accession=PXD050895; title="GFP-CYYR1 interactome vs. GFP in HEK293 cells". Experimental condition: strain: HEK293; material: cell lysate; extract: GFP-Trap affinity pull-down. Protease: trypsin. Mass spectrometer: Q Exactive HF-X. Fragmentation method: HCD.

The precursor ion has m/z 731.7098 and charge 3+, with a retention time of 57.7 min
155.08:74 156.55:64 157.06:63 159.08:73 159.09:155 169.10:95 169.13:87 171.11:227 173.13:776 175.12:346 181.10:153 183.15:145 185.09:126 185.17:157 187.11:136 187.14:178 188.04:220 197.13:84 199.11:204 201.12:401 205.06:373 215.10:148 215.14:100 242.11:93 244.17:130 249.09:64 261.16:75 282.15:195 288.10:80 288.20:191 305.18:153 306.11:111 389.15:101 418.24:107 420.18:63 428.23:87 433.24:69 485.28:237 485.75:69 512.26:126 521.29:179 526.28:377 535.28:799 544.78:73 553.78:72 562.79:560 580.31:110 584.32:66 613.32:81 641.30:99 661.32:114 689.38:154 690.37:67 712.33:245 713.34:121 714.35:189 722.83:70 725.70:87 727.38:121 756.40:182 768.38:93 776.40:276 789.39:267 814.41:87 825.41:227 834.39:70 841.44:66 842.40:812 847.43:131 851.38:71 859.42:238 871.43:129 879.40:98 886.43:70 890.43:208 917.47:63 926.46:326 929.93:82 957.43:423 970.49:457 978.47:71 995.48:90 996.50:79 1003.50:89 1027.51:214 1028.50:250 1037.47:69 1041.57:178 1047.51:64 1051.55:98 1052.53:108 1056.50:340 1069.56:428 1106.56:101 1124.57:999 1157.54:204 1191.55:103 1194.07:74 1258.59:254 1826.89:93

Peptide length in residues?
20 amino acid residues.

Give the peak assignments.
1124.57 y10 | 842.40 b8 | 535.28 b10^2 | 562.79 y10^2 | 970.49 b9 | 1069.56 b10 | 526.28 b10-H2O^2 | 926.46 y8 | 712.33 y6 | 825.41 y7 | 1027.51 y9 | 1041.57 a10 | 215.10 b2 | 187.11 a2 | 512.26 y4 | 1052.53 b10-NH3 | 1106.56 y10-H2O | 641.30 y5 | 1051.55 b10-H2O | 814.41 a8 | 613.32 PTTLAE internal | 553.78 y10-H2O^2 | 485.75 b9^2 | 841.44 b16^2

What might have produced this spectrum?
VDAERDGVKVPTTLAEYCVK
Confidence: confident

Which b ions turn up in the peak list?
b2, b8, b9, b10 and b16.